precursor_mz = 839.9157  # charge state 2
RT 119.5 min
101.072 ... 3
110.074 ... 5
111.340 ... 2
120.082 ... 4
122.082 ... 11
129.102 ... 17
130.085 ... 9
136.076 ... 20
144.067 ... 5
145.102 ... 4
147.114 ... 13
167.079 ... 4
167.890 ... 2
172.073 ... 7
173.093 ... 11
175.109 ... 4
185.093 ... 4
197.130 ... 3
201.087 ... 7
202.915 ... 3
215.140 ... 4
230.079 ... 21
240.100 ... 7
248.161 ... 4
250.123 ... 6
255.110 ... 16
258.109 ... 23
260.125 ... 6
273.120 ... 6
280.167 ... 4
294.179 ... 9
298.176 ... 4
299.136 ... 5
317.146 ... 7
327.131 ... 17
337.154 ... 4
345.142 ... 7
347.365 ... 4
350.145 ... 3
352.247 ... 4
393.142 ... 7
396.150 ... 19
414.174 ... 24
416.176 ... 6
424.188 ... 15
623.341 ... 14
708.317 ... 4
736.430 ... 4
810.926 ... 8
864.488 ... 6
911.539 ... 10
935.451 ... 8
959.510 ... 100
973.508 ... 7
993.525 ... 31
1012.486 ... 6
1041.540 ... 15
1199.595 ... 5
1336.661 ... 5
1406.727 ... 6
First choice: GNTANDIEQLSELFK [firm, 99%]
Mods: none | Elemental formula: C72H115N19O27 | Theoretical neutral mass: 1677.8210 Da | Matched intensity: 27% | Cleavages seen: 8 of 14 | Protein's organism: Paramecium tetraurelia
Peaks accounted for: immonium Q at 101.072, immonium F at 120.082, y1-H2O at 129.102, y1-NH3 at 130.085, y1 at 147.114, b2 at 172.073, b3-H2O at 255.110, b3 at 273.120, y2 at 294.179, b4-NH3 at 327.131, y5 at 623.341, y6 at 736.430, y7 at 864.488, y8 at 993.525, y12 at 1406.727

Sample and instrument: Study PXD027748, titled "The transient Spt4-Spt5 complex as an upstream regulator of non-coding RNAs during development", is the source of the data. The sample was prepared from Paramecium tetraurelia. The study examines the role of the Spt4-Spt5 elongation complex in germline non-coding transcription during meiosis in Paramecium tetraurelia. Cells expressing 3xFLAG-tagged Spt4mB or Spt5m, and control cells, were harvested at the start of the sexual cycle, and anti-FLAG pull-downs were analysed by mass spectrometry to identify interacting proteins. Conditions of this sample: material: whole-cell extract; time: beginning of sexual cycle (meiosis); medium: WGP medium, then starved; extract: anti-FLAG immunoprecipitate. The protein sample was treated with trypsin for digestion. Instrument used: Q Exactive.